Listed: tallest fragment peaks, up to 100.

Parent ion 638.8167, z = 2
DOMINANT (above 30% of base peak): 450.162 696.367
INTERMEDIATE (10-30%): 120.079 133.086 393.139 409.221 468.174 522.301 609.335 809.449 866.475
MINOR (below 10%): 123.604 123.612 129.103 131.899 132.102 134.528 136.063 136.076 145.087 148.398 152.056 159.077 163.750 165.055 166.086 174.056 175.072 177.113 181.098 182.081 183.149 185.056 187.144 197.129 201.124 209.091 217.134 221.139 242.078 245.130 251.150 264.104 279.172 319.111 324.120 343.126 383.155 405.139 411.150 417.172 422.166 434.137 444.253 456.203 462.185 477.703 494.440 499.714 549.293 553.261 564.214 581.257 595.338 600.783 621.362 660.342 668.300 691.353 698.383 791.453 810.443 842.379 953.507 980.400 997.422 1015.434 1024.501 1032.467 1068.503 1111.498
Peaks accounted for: y1 +F (166.086), y3 +RS (409.221), y4 +I (522.301), y5 +S (609.335), y6 +S (696.367), y7 +I (809.449), y8 +G (866.475), y9 +S (953.507), b2 +[-17.0265]-QP (209.091), b3 +D (324.120), b4 +S (411.150), b5 +G (468.174), b6 +I (581.257), b7 +S (668.300), b10 +SIR (1024.501), y7-H2O (791.453), b4-H2O (393.139), b5-H2O (450.162), a2 (181.098), a4 (383.155), a6 (553.261), int SS (175.072), int IS (201.124), int SSIR (444.253), imm F (120.079)
Putative peptide: [-17.0265]-QPDSGISSIRSF (99%)
Modifications: cyclisation to pyroglutamate on the N-terminus | Chemical formula: C55H85N15O20 | Share of listed intensity explained: 64% | Backbone bonds with an ion: 10 of 11 | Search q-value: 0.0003 | From protein: Dolichyl-diphosphooligosaccharide--protein glycosyltransferase subunit 1 (RPN1, P04843) | Position in protein: 269-280 | Organism: Homo sapiens | Measured neutral mass: 1275.619 Da | Residues the ladder does not order: Q1-P2

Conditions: Species: Homo sapiens. Cryomilled cell lysis, HLA-I immunoaffinity purification with W6/32, acid elution, RP-HPLC fractionation pooled into 9 pools, iRT peptides spiked; DDA LC-MS/MS on Q Exactive Plus. The sample: strain: C1R.B*35:01; material: B-lymphoblastoid cells; genotype: transfected with HLA-B*35:01; treatment: uninfected; extract: HLA class I peptides immunopurified with W6/32 antibody; fraction: pool 8. The peptides were not produced by a protease digestion step.